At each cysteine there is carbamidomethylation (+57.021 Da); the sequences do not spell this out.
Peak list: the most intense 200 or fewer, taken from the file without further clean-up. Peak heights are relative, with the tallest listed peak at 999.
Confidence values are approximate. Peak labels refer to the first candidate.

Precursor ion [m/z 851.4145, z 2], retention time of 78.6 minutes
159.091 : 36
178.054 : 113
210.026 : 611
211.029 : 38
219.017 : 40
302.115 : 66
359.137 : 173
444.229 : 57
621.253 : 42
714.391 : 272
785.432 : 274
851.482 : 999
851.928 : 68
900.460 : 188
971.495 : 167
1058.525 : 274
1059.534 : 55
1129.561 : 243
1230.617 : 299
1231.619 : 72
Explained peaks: 159.091 W immonium | 302.115 b2 | 359.137 b3 | 714.391 y7 | 785.432 y8 | 900.460 y9 | 971.495 y10 | 1058.525 y11 | 1059.534 y11 iso1 | 1129.561 y12 | 1230.617 y13 | 1231.619 y13 iso1
Potential peptides: {"WDGLTASADAPTAAAQR": "99%"}
PTMs: none
Theoretical neutral mass: 1700.8118 Da
Mass error: +1.5 ppm
Matched intensity: 52%
Bonds covered: 9 of 16
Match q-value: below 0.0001
Observed mass: 1700.814 Da

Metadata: The peptides come from proteins digested with trypsin. Instrument of acquisition: Q Exactive.